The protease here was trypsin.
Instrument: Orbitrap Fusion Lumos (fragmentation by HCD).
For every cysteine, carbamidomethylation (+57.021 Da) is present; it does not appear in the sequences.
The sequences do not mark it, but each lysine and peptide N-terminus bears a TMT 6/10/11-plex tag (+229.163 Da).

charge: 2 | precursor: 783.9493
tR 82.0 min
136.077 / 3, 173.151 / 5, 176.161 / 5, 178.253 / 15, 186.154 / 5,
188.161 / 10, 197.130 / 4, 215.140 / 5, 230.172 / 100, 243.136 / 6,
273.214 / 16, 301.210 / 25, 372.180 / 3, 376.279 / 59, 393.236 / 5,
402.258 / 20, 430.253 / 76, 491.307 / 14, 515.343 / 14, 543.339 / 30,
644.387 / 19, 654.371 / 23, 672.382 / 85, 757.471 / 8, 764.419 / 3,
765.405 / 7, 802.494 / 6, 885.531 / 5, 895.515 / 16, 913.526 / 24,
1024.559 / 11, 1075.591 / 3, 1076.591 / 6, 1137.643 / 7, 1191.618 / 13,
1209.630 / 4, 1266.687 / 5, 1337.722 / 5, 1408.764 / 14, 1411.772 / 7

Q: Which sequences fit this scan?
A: AEIEIQYDK (confident, 99%)

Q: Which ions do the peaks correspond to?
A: Y immonium at 136.077, int(EI-CO) at 215.140, whole tag at 230.172, int(EI) at 243.136, a1 at 273.214, b1 at 301.210, int(EIE) at 372.180, y1 at 376.279, a2 at 402.258, b2 at 430.253, y2 at 491.307, a3 at 515.343, b3 at 543.339, a4 at 644.387, y3 at 654.371, b4 at 672.382, y4-H2O at 764.419, y4-NH3 at 765.405, a6 at 885.531, y5 at 895.515, b6 at 913.526, y6 at 1024.559, b7 at 1076.591, y7 at 1137.643, b8 at 1191.618, y8 at 1266.687

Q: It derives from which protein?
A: Hydrogenase expression/formation protein HypD (Dhaf_3634, B8FQW4), residues 244 to 252.